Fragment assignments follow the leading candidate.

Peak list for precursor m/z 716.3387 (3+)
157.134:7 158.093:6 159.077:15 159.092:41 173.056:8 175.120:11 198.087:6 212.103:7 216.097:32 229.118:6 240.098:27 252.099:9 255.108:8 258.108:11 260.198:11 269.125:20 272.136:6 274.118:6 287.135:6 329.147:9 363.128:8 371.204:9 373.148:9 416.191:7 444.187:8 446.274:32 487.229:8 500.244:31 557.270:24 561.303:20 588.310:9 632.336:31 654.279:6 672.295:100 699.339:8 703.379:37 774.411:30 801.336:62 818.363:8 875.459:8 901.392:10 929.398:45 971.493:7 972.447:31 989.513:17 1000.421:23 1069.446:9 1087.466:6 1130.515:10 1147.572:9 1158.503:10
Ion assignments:
y2: 260.20
y3: 446.27
y4: 561.30
y5: 632.34
y6: 703.38
y7: 774.41
y8: 875.46
y9: 989.51
y11: 1147.57
b2: 272.14
b3: 371.20
b4: 500.24
b5: 557.27
b6: 672.30
b7: 801.34
b8: 929.40
b9: 1000.42
b10: 1087.47
b11: 1158.50
y9-H2O: 971.49
b2-NH3: 255.11
b6-H2O: 654.28
b10-H2O: 1069.45
internal AS: 159.08
internal GD: 173.06
internal NT-H2O: 198.09
internal NT: 216.10
internal VE: 229.12
internal EQ-H2O: 240.10
internal EQ: 258.11
internal QAS-H2O: 269.13
internal QAS: 287.14
internal EQA: 329.15
internal ADW: 373.15
internal AADW: 444.19
immonium W: 159.09
Candidate peptides:
1. DRVEGDEQASANTAAADWLK - high
Theoretical neutral mass: 2145.9927 Da; Precursor error: +0.7 ppm; Bond coverage: 17 of 19; Order not fixed by the main ion series: D1-R2, L19-K20

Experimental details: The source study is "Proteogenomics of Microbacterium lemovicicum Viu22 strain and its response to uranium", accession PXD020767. Species of origin: Microbacterium sp. LEw-1055. Proteins separated by SDS-PAGE, bands sliced and digested with trypsin; peptides analysed by nanoLC-MS/MS on a Q Exactive HF with a 180-min gradient. Sample details: strain: Viu22. Digestion of the proteins employed trypsin. Tandem mass spectra were obtained on Q Exactive HF.